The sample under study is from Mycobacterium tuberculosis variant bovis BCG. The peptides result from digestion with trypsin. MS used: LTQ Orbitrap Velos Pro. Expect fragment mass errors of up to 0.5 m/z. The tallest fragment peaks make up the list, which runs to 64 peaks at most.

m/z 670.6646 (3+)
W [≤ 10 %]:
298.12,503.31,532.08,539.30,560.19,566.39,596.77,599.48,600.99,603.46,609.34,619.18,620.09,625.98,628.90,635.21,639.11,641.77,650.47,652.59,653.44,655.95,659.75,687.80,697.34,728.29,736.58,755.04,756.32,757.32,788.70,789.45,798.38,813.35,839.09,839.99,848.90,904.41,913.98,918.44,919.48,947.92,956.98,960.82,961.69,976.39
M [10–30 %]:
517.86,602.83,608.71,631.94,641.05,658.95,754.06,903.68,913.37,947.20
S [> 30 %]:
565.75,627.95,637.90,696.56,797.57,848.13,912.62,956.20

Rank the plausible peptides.
VSETSDHGYPIREHLNR 0.99

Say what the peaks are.
- 637.90: y16+++
- 696.56: y11++
- 848.13: y14++
- 912.62: y15++
- 797.57: y13++
- 956.20: y16++
- 627.95: y10++
- 565.75: y14+++
- 602.83: y15-H2O+++
- 608.71: y15+++
- 754.06: y12++
- 903.68: y15-H2O++
- 517.86: y8++
- 947.20: y16-H2O++
- 599.48: y9++
- 976.39: b9
- 756.32: b7
- 918.44: b16++
- 539.30: y4
- 813.35: b8
- 298.12: b3-H2O
- 736.58: b13++
- 757.32: b7 13C

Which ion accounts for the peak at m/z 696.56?
That peak, m/z 696.56, is y11++: the last 11 residues (HGYPIREHLNR), charge 2+.

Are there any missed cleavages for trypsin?
The count is 1, after R12.

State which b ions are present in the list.
b7, b8, b9, b13 and b16.

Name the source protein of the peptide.
Type 1 encapsulin shell protein (enc, I6WZG6), residues 181 to 197.